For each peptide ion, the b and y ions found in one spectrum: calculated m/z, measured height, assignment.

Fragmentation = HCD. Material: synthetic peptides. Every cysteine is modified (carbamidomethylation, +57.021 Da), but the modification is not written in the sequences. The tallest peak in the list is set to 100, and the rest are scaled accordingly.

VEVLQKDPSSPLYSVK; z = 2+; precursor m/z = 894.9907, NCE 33
147.113; 12 "y_1+" | 229.118; 78 "b_2+" | 246.181; 9 "y_2+" | 328.187; 77 "b_3+" | 333.213; 21 "y_3+" |
441.271; 20 "b_4+" | 496.277; 15 "y_4+" | 542.288; 3 "b_10++" | 569.329; 11 "b_5+" | 590.814; 3 "b_11++" |
610.830; 9 "y_11++" | 647.356; 2 "b_12++" | 674.859; 5 "y_12++" | 697.424; 2 "b_6+" | 706.413; 26 "y_6+" |
731.401; 17 "y_13++" | 780.935; 17 "y_14++" | 793.445; 9 "y_7+" | 812.451; 35 "b_7+" | 845.457; 6 "y_15++" |
880.477; 6 "y_8+" | 977.530; 100 "y_9+" | 996.536; 2 "b_9+" | 1083.568; 9 "b_10+" | 1092.557; 51 "y_10+" |
1220.652; 43 "y_11+" | 1293.705; 5 "b_12+" | 1348.711; 18 "y_12+" | 1456.768; 3 "b_13+" | 1461.795; 9 "y_13+" |
1560.863; 3 "y_14+"

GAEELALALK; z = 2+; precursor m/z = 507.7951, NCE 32
129.066; 80 "b_2+" | 147.113; 33 "y_1+" | 258.108; 29 "b_3+" | 260.197; 36 "y_2+" | 314.723; 8 "y_6++" |
331.234; 69 "y_3+" | 387.151; 14 "b_4+" | 443.766; 2 "y_8++" | 444.318; 54 "y_4+" | 500.235; 4 "b_5+" |
515.355; 100 "y_5+" | 571.272; 5 "b_6+" | 628.439; 92 "y_6+" | 684.356; 2 "b_7+" | 755.393; 2 "b_8+" |
757.482; 92 "y_7+" | 886.524; 58 "y_8+"

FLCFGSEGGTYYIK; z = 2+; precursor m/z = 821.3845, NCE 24
147.113; 18 "y_1+" | 260.197; 16 "y_2+" | 261.160; 43 "b_2+" | 421.190; 93 "b_3+" | 423.260; 18 "y_3+" |
537.759; 1 "y_10++" | 568.259; 7 "b_4+" | 586.324; 8 "y_4+" | 611.293; 3 "y_11++" | 625.280; 6 "b_5+" |
687.371; 4 "y_5+" | 691.308; 100 "y_12++" | 712.312; 3 "b_6+" | 744.393; 9 "y_6+" | 747.850; 9 "y_13++" |
801.414; 41 "y_7+" | 841.355; 4 "b_7+" | 898.376; 1 "b_8+" | 930.457; 19 "y_8+" | 955.398; 1 "b_9+" |
1017.489; 26 "y_9+" | 1074.510; 86 "y_10+" | 1219.509; 2 "b_11+" | 1221.579; 67 "y_11+" | 1381.609; 42 "y_12+" |
1494.693; 1 "y_13+" | 1495.656; 2 "b_13+"

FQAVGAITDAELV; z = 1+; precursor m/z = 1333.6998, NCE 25
276.134; 10 "b_2+" | 347.171; 25 "b_3+" | 446.240; 21 "b_4+" | 503.261; 4 "b_5+" | 574.298; 48 "b_6+" |
647.325; 10 "y_6+" | 687.382; 79 "b_7+" | 760.409; 15 "y_7+" | 788.430; 26 "b_8+" | 888.467; 16 "y_9+" |
903.457; 38 "b_9+" | 974.494; 41 "b_10+" | 987.536; 16 "y_10+" | 1058.573; 14 "y_11+" | 1103.537; 100 "b_11+" |
1216.621; 60 "b_12+"

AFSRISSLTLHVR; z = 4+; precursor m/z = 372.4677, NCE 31
175.119; 29 "y_1+" | 206.127; 36 "y_3++" | 219.113; 5 "b_2+" | 262.669; 15 "y_4++" | 274.187; 32 "y_2+" |
313.193; 12 "y_5++" | 369.735; 4 "y_6++" | 411.246; 100 "y_3+" | 413.251; 5 "y_7++" | 423.586; 17 "y_11+++" |
456.767; 2 "y_8++" | 462.246; 3 "b_4+" | 472.609; 7 "y_12+++" | 524.330; 60 "y_4+" | 575.330; 1 "b_5+" |
625.378; 63 "y_5+" | 634.875; 7 "y_11++" | 662.362; 1 "b_6+" | 738.462; 5 "y_6+" | 749.394; 1 "b_7+" |
825.494; 2 "y_7+" | 912.526; 2 "y_8+"